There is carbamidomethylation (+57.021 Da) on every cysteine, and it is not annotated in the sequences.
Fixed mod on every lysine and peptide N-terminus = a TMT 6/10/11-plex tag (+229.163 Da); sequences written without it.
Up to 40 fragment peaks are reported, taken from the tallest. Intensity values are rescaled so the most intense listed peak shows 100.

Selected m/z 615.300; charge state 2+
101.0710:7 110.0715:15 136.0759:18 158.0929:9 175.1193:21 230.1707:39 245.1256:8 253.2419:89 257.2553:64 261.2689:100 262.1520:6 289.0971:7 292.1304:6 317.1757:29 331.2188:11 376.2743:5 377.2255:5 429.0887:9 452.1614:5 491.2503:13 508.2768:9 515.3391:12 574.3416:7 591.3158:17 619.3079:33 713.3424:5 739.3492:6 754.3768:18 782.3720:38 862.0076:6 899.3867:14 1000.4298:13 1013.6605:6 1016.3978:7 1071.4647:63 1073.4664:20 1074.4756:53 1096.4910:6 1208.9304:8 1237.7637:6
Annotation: y1 +R (175.12) | y2 +S (262.15) | y5 +QYW (739.35) | y6 +C (899.39) | b1 +T (331.22) | b2 +C (491.25) | b3 +Q (619.31) | b4 +Y (782.37) | y1-NH3 (158.09) | y2-NH3 (245.13) | a3 (591.32) | a4 (754.38) | int. CQY (452.16) | immonium Q (101.07) | immonium Y (136.08) | whole tag (230.17)
Top candidate: TCQYWSR
How sure: 0.99
Modifications: only the fixed ones
Molecular formula: C51[13C]4H81N14[15N]O15S
Calculated mass: 1228.5862 Da
Intensity explained: 32%
Backbone bonds with an ion: 6 of 6
Observed mass: 1228.585 Da
Order taken from the database: none

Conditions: The biological source of the sample is Mytilus galloprovincialis. Recorded for this sample: run type: fraction series; material: gills; mixed conditions: control, solvent control (acetone) and TDCPP 10 µg/L at 7 and 28 days; extract: high pH reversed-phase peptide fraction; fraction: fraction 5. Digested with trypsin. Data were collected on LTQ Orbitrap Elite.